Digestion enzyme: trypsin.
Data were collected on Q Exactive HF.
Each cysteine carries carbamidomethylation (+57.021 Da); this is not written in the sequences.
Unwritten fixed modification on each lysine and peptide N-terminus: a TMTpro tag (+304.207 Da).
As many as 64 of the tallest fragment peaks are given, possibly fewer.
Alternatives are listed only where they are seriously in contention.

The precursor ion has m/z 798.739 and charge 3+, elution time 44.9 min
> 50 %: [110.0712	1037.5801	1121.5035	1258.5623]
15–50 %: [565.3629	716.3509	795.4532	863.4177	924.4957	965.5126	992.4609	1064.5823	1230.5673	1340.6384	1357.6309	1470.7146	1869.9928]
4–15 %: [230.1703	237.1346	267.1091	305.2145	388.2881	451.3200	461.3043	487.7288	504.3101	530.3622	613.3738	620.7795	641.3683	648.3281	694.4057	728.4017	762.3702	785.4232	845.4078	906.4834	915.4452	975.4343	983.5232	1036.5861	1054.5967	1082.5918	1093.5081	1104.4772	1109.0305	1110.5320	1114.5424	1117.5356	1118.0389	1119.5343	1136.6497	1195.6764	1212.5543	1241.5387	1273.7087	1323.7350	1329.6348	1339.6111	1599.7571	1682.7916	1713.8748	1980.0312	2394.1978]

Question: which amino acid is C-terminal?
That is lysine (K).

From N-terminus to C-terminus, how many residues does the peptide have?
Residues: 15.

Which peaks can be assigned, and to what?
451.32 y1
565.36 y2
694.41 y3
795.45 y4
924.50 y5
1037.58 y6
1136.65 y7
1273.71 y8
648.33 b3
762.37 b4
863.42 b5
992.46 b6
1121.50 b7
1258.56 b8
1357.63 b9
1470.71 b10
1599.76 b11
906.48 y5-H2O
845.41 b5-H2O
975.43 b6-NH3
1104.48 b7-NH3
1241.54 b8-NH3
620.78 b8-H2O++
1339.61 b9-H2O
1682.79 b12-H2O
1093.51 a7
1230.57 a8
1329.63 a9
2394.20 p
237.13 internal HV
267.11 internal EH
110.07 imm H
305.21 intact tag

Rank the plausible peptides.
1. NNDNTEEHVLETENK | secure, 99%